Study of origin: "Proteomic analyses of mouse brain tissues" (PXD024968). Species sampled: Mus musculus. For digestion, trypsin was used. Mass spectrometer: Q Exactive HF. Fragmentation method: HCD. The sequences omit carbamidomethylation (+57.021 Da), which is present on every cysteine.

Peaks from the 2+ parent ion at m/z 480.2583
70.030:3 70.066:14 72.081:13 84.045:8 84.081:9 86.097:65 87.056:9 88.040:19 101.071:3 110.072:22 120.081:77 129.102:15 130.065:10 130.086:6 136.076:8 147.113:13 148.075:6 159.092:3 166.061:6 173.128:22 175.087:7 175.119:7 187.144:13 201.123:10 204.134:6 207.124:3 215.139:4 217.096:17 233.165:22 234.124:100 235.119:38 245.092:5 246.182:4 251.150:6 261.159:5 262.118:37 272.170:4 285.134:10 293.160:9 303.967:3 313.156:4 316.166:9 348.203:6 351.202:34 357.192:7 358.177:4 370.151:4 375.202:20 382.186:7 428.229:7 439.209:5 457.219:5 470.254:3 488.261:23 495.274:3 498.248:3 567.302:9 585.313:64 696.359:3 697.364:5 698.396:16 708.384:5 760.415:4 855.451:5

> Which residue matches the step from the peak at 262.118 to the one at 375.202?
The peaks are 113.084 apart, matching leucine or isoleucine (L/I) with residue mass 113.084.

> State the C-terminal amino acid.
Lysine (K).

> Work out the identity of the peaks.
[(147.113, "y1 +K"), (204.134, "y2 +G"), (351.202, "y3 +F"), (488.261, "y4 +H"), (585.313, "y5 +P"), (293.160, "y5^2"), (698.396, "y6 +L"), (262.118, "b2 +NF"), (375.202, "b3 +L"), (129.102, "y1-H2O"), (130.086, "y1-NH3"), (245.092, "b2-NH3"), (357.192, "b3-H2O"), (358.177, "b3-NH3"), (87.056, "a1"), (234.124, "a2"), (207.124, "internal-PH-CO"), (233.165, "internal-FL-CO"), (235.119, "internal-PH"), (261.159, "internal-FL"), (285.134, "internal-HF"), (348.203, "internal-LPH"), (382.186, "internal-PHF"), (439.209, "internal-PHFG"), (495.274, "internal-FLPH"), (70.066, "Imm-P"), (84.081, "Imm-K-NH3"), (86.097, "Imm-L/I"), (110.072, "Imm-H"), (120.081, "Imm-F")]

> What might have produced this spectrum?
NFLPHFGK, very strong